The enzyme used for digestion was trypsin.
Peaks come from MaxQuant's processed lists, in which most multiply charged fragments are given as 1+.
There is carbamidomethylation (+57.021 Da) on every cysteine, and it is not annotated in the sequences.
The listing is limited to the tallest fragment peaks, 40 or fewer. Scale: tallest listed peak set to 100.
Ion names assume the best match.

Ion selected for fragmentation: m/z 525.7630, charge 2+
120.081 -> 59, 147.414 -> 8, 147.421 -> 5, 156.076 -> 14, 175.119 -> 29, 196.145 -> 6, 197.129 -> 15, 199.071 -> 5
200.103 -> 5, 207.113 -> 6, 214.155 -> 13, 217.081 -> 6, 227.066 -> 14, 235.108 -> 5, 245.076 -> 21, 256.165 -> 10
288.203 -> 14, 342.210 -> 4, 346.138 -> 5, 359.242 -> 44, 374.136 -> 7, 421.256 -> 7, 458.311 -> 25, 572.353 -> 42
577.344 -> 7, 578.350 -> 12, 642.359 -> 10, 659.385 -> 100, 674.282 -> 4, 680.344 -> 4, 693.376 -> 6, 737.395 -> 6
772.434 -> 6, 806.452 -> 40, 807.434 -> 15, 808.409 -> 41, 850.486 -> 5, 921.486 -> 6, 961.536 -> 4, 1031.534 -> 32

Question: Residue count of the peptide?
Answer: The peptide is 9 residues long.

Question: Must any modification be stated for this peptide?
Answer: No, there is none to report.

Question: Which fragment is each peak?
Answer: 175.12 y_1, 288.20 y_2, 359.24 y_3, 458.31 y_4, 572.35 y_5, 659.39 y_6, 806.45 y_7, 921.49 y_8, 245.08 b_2, 342.21 y_3-NH3, 642.36 y_6-NH3, 227.07 b_2-H2O, 374.14 b_3-H2O, 674.28 b_6-H2O, 217.08 a_2, 207.11 internal-FS-CO, 235.11 internal-FS, 120.08 imm. F

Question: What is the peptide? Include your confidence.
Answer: EDFSNVALR
Probability correct: 99%

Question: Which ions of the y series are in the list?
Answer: y1, y2, y3, y4, y5, y6, y7 and y8.

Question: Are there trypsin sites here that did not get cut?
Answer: No missed sites.

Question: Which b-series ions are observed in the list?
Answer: b2.

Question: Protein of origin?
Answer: Supervillin-like (LOC113501174, A0A7E5WBG7, Trichoplusia ni), residues 1654 to 1662.